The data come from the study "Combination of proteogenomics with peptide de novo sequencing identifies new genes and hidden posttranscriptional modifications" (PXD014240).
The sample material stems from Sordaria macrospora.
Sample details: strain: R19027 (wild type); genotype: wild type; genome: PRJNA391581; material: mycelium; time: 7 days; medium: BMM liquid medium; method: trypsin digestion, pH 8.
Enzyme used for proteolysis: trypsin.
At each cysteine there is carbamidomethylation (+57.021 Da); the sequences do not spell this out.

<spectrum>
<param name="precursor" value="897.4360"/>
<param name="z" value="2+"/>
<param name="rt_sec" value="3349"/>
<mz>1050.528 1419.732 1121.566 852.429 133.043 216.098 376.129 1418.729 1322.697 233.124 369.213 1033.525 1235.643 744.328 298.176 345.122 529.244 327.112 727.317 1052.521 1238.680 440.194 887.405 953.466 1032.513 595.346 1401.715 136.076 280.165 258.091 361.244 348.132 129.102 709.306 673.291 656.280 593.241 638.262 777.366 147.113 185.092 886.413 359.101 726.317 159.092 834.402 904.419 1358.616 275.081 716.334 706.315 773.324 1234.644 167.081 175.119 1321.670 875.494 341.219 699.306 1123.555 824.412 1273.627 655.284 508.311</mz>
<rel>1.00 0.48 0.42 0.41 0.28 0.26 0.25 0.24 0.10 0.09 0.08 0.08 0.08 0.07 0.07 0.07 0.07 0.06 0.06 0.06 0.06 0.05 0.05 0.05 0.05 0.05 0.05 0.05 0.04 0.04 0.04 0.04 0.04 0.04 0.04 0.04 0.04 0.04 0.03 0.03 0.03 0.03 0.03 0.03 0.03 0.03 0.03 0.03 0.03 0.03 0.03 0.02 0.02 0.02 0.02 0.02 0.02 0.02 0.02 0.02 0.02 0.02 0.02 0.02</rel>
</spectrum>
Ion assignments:
y1: 147.113
y3: 361.244
y4: 508.311
y5: 595.346
y7: 852.429
y8: 953.466
y9: 1050.528
y10: 1121.566
y11: 1234.644
y12: 1321.670
y13: 1418.729
b2: 216.098
b3: 376.129
b6: 673.291
b7: 744.328
y1-H2O: 129.102
y9-H2O: 1032.513
y13-NH3: 1401.715
b3-NH3: 359.101
b6-H2O: 655.284
b6-NH3: 656.280
b7-H2O: 726.317
b7-NH3: 727.317
a3: 348.132
a7: 716.334
int. PS-H2O: 167.081
int. PS: 185.092
int. CP: 258.091
int. NC: 275.081
int. PSL-H2O: 280.165
int. PSL: 298.176
int. CPS-H2O: 327.112
int. CPS: 345.122
int. PSLA: 369.213
int. PCSFT: 593.241
immonium C(cam): 133.043
Sequence: TNCPSLAPTPCSFTIK
How sure: 0.99
Modified residues: only the fixed ones | Elemental formula: C77H124N20O25S2 | Precursor mass error: +4.8 ppm | Explained intensity: 72% | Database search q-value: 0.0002 | Protein match: Uncharacterized protein (SMACR_09183, A0A8S8ZJQ0) | Termini: one end was not made by the enzyme